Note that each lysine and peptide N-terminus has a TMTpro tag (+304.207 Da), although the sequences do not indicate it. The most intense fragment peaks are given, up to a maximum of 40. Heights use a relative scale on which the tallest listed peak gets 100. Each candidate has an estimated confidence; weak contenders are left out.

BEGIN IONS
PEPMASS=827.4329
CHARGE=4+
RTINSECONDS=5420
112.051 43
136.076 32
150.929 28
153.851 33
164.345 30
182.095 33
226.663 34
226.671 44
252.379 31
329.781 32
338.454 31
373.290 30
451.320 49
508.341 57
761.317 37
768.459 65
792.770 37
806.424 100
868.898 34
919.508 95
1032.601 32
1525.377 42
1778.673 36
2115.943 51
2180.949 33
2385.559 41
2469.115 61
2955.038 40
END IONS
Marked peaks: 451.320 y1+ | 508.341 y2+ | 768.459 y4+ | 806.424 b5+ | 919.508 b6+ | 1032.601 b7+ | 136.076 immonium Y
Possible identities: {"VTN(+0.98)GELLAQYMADAASELGPTTPYGK": 0.55}
Measured neutral mass: 3305.702 Da

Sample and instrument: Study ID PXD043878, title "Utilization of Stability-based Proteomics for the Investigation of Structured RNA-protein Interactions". Organism(s): Homo sapiens. Sample conditions: strain: LNCaP; material: nuclear lysate. Cleavage enzyme: trypsin. The instrument in this experiment was Orbitrap Exploris 480; ions were fragmented by HCD.